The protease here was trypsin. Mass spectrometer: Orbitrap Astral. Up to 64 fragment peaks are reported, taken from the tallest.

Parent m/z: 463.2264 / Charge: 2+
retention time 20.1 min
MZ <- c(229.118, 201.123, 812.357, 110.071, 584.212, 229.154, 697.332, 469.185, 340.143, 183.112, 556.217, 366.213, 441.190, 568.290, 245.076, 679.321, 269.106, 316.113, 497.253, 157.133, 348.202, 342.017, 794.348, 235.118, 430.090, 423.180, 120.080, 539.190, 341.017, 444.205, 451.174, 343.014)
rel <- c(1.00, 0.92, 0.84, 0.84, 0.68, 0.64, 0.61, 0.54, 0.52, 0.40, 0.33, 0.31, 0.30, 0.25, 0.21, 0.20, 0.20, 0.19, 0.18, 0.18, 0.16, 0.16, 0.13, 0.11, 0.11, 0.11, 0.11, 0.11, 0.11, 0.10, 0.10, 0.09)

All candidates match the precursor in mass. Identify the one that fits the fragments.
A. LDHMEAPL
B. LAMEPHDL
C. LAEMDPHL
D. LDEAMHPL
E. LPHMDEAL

D: LDEAMHPL.

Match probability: 0.99
Marked peaks:
m/z 229.118: b(2)
m/z 201.123: a(2)
m/z 812.357: y(7)
m/z 110.071: immonium H
m/z 229.154: y(2)
m/z 697.332: y(6)
m/z 469.185: internal EAMH
m/z 340.143: b(6)-H2O++
m/z 366.213: y(3)
m/z 568.290: y(5)
m/z 245.076: internal DE
m/z 679.321: y(6)-H2O
m/z 269.106: internal MH
m/z 316.113: internal DEA
m/z 497.253: y(4)
m/z 348.202: y(3)-H2O
m/z 794.348: b(7)
m/z 235.118: internal HP